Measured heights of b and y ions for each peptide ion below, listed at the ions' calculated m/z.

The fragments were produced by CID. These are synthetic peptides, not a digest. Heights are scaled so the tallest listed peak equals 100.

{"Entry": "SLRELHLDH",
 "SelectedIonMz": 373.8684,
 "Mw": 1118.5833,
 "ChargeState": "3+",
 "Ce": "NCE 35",
 "m_z": [136.055, 156.077, 201.123, 243.637, 261.127, 271.104, 300.179, 317.669, 357.224, 368.709, 382.190, 384.188, 425.251, 460.241, 482.764, 486.267, 516.783, 521.247, 599.351, 634.331, 736.410],
 "I": [2, 33, 4, 3, 67, 14, 11, 100, 25, 6, 2, 49, 13, 28, 49, 80, 6, 23, 30, 3, 4],
 "label": ["y2^2", "y1", "b2", "b4^2", "y4^2", "y2", "b5^2", "y5^2", "b3", "b6^2", "y6^2", "y3", "b7^2", "y7^2", "b8^2", "b4", "y8^2", "y4", "b5", "y5", "b6"]}

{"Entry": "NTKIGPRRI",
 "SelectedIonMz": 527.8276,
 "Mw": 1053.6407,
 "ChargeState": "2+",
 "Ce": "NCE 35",
 "m_z": [420.282, 457.277, 462.280, 470.806, 598.378, 767.452, 923.553],
 "I": [5, 11, 100, 11, 11, 11, 5],
 "label": ["y7^2", "b4", "b8^2", "y8^2", "y5", "b7", "b8"]}

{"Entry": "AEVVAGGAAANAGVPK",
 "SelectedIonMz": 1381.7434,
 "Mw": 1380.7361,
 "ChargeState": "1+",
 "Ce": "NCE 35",
 "m_z": [400.255, 470.261, 471.293, 527.282, 584.304, 585.336, 655.341, 656.373, 726.378, 727.410, 797.415, 798.447, 855.468, 911.458, 912.490, 982.495, 983.527, 1039.517, 1082.595, 1138.585, 1181.664],
 "I": [4, 6, 9, 1, 18, 32, 28, 32, 26, 49, 24, 37, 16, 19, 49, 38, 100, 26, 7, 34, 9],
 "label": ["y4", "b5", "y5", "b6", "b7", "y6", "b8", "y7", "b9", "y8", "b10", "y9", "y10", "b11", "y11", "b12", "y12", "b13", "y13", "b14", "y14"]}

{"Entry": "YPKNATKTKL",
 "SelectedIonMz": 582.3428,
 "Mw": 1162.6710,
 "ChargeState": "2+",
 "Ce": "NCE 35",
 "m_z": [260.197, 261.123, 361.245, 389.218, 402.224, 452.285, 489.340, 500.811, 503.261, 516.795, 574.298, 590.387, 661.424, 675.346, 775.467, 803.441, 903.562, 904.489, 1000.615],
 "I": [5, 10, 19, 13, 2, 99, 5, 49, 7, 100, 36, 4, 8, 3, 38, 24, 27, 16, 4],
 "label": ["y2", "b2", "y3", "b3", "b7^2", "y8^2", "y4", "y9^2", "b4", "b9^2", "b5", "y5", "y6", "b6", "y7", "b7", "y8", "b8", "y9"]}

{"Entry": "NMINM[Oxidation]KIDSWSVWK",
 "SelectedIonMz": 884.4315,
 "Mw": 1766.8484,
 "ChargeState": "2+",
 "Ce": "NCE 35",
 "m_z": [333.192, 359.175, 431.220, 432.261, 454.219, 519.293, 532.249, 620.253, 625.289, 648.326, 705.372, 718.339, 761.890, 792.404, 811.379, 827.410, 861.432, 907.431, 976.459, 1020.515, 1063.491, 1148.610, 1249.570, 1295.645, 1336.602, 1409.688, 1435.671, 1522.772, 1621.750],
 "I": [53, 21, 5, 11, 5, 37, 11, 16, 11, 5, 47, 16, 37, 100, 37, 42, 26, 68, 47, 68, 11, 32, 26, 21, 5, 37, 26, 5, 5],
 "label": ["y2", "b3", "b7^2", "y3", "y7^2", "y4", "b9^2", "b5", "b10^2", "y10^2", "y5", "b12^2", "y12^2", "y6", "b13^2", "y13^2", "b7", "y7", "b8", "y8", "b9", "y9", "b10", "y10", "b11", "y11", "b12", "y12", "b13"]}

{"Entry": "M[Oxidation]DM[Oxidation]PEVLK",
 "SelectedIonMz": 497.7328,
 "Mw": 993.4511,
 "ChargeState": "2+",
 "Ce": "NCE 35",
 "m_z": [147.113, 260.197, 263.070, 359.265, 366.702, 410.105, 424.215, 488.308, 585.361, 636.200, 732.396, 735.269, 847.423, 848.353],
 "I": [5, 25, 18, 13, 7, 40, 7, 36, 100, 7, 38, 20, 15, 27],
 "label": ["y1", "y2", "b2", "y3", "y6^2", "b3", "y7^2", "y4", "y5", "b5", "y6", "b6", "y7", "b7"]}